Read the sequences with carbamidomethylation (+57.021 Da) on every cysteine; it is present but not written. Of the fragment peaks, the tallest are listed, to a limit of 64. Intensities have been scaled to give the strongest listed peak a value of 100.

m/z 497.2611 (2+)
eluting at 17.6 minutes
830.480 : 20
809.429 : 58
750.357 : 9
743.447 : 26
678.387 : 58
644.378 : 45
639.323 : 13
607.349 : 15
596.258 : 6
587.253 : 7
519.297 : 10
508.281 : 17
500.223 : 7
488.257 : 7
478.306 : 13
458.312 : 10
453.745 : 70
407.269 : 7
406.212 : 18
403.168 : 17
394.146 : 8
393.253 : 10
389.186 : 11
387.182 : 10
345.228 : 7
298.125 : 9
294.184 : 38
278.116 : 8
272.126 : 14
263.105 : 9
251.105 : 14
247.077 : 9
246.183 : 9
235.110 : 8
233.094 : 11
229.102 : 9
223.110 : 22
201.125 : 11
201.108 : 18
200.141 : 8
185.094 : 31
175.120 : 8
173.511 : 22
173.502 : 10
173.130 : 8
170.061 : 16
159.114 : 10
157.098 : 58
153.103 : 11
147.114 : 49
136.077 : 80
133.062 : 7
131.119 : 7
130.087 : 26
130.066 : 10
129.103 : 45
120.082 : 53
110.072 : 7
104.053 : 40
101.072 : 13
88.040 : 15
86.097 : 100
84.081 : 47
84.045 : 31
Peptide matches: {"SPMAEAIFK": "almost certain, 99%"}
Formula: C45H72N10O13S; Calculated mass: 992.5001 Da; Bonds covered: 8 of 8; Source protein: Low molecular weight phosphotyrosine protein phosphatase (LTP1, P40347); Location: 21-29; Neutral mass: 992.508 Da; Stretches of unproven order: none
Fragment assignments: 147.114 y1, 294.184 y2, 407.269 y3, 478.306 y4, 607.349 y5, 678.387 y6, 809.429 y7, 453.745 y8++, 185.094 b2, 587.253 b6, 129.103 y1-H2O, 130.087 y1-NH3, 298.125 b3-H2O, 157.098 a2, 488.257 precursor-H2O++, 201.108 int. PM-CO, 229.102 int. PM, 272.126 int. AEA, 403.168 int. MAEA, 500.223 int. PMAEA, 84.045 immonium E-H2O, 84.081 immonium K-NH3, 86.097 immonium L/I, 104.053 immonium M, 120.082 immonium F

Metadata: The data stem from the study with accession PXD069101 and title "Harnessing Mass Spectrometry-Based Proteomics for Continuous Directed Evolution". Sample from Saccharomyces cerevisiae. Sample conditions: method: nano C18 LC, Orbitrap Fusion DDA, label-free. Proteins were subjected to digestion with trypsin. Method used for fragmentation: HCD.